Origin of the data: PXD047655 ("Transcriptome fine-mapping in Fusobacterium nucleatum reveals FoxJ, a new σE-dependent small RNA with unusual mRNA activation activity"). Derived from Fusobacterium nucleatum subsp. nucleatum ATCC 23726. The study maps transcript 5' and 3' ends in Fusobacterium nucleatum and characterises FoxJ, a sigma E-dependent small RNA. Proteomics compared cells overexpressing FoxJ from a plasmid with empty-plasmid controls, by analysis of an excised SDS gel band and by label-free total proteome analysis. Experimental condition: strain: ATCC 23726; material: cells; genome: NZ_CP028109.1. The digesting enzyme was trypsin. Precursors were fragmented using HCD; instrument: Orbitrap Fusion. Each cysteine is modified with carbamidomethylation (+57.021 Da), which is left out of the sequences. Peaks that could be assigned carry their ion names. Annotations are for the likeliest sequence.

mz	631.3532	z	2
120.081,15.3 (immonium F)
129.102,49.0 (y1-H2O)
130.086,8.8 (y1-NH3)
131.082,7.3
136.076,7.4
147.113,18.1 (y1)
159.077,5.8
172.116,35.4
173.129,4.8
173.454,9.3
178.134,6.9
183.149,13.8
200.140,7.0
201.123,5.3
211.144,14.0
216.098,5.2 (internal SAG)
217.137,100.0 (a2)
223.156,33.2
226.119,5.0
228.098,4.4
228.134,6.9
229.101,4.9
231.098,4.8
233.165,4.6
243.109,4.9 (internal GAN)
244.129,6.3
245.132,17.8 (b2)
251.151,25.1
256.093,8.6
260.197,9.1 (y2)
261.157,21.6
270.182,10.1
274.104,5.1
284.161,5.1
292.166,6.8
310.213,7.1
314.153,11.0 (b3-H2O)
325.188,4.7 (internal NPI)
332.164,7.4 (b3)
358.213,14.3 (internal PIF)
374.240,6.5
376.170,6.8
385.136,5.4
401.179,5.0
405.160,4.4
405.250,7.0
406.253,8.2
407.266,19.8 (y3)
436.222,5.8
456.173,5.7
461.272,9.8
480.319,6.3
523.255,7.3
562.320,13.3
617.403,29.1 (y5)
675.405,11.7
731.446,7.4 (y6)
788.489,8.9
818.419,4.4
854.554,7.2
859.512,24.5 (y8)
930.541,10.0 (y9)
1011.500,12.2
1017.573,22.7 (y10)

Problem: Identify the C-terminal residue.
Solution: That is lysine (K).

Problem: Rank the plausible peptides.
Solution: MLSAGANPIFLK
Estimated probability: 99%
Next best: none close

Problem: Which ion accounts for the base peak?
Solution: The peak at m/z 217.137 is the ion a2, which here means the first 2 residues (ML), charge 1+, minus CO.

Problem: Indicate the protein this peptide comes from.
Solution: Chaperonin GroEL (groEL, Q8R5X7), residues 105 to 116.